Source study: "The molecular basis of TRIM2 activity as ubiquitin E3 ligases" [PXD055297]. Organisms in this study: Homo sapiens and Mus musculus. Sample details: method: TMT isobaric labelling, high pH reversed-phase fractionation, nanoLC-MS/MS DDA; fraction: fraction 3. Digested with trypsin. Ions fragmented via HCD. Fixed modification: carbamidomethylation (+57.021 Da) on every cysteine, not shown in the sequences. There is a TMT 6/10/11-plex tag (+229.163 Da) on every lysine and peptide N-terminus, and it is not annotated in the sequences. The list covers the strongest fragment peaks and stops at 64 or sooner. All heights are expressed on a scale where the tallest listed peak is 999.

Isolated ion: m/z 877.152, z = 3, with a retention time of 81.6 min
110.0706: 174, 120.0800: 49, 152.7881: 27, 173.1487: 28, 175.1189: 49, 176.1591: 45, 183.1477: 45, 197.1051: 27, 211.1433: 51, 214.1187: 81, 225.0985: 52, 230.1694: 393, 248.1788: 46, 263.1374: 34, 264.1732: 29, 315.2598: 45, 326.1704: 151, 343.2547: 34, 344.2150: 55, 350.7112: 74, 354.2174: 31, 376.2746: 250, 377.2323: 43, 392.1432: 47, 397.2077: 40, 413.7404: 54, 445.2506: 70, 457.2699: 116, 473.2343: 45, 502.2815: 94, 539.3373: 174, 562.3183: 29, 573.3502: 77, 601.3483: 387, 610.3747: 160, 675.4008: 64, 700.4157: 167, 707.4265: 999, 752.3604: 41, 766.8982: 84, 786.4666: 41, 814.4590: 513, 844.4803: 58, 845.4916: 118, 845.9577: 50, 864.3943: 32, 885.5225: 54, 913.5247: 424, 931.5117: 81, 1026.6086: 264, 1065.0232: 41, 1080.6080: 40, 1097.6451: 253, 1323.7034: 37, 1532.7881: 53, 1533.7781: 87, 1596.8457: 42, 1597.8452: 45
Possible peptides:
1. NTGVVNVIAPLDFESHPAYK, firm, 99%
Mods: only the fixed ones
Elemental formula: C115[13C]8H191N27[15N]2O34
Calculated mass: 2628.4317 Da
Bond coverage: 14 of 19
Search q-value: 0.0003
Source protein: FAT atypical cadherin 1 (Fat1, A0A1L1SQU7)
Position in protein: 2257-2276
Species: Mus musculus
Ions assigned: imm H = 110.0706; imm F = 120.0800; int. PL-CO = 183.1477; int. PL = 211.1433; int. VN = 214.1187; int. SH = 225.0985; cleaved tag = 230.1694; int. PLD = 326.1704; b1 = 344.2150; y4(2+) = 354.2174; y1 = 376.2746; int. DFE = 392.1432; int. APLD = 397.2077; int. PLDF = 473.2343; b3 = 502.2815; y2 = 539.3373; a4 = 573.3502; b4 = 601.3483; y3 = 610.3747; b5 = 700.4157; y4 = 707.4265; y11(2+) = 766.8982; a6 = 786.4666; b6 = 814.4590; y5 = 844.4803; b7 = 913.5247; y6 = 931.5117; b8 = 1026.6086; b9 = 1097.6451; y11 = 1532.7881